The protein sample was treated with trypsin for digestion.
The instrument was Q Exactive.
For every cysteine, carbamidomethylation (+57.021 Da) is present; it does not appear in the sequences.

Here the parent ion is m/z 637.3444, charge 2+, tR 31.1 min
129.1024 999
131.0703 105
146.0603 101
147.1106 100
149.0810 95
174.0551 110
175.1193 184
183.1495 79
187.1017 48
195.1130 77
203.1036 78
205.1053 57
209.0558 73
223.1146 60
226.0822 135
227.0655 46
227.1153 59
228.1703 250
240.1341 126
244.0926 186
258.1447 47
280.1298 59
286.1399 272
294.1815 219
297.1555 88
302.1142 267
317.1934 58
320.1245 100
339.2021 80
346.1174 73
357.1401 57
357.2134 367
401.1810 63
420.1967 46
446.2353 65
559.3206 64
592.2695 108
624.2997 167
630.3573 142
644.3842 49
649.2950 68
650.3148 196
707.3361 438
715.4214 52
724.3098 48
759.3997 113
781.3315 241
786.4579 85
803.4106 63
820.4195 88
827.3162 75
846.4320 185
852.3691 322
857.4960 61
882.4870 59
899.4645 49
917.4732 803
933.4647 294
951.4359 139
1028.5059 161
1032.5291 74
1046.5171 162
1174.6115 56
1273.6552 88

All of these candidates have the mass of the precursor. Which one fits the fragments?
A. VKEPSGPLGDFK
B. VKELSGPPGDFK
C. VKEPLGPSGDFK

(C)

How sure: near certain
What each peak is:
m/z 129.1024: y1-H2O
m/z 147.1106: y1
m/z 228.1703: b2
m/z 294.1815: y2
m/z 320.1245: internal GDF
m/z 339.2021: b3-H2O
m/z 357.1401: internal PSGD
m/z 357.2134: b3
m/z 650.3148: y6
m/z 707.3361: y7
m/z 820.4195: y8
m/z 899.4645: y9-H2O
m/z 917.4732: y9
m/z 1028.5059: y10-H2O
m/z 1046.5171: y10
m/z 1174.6115: y11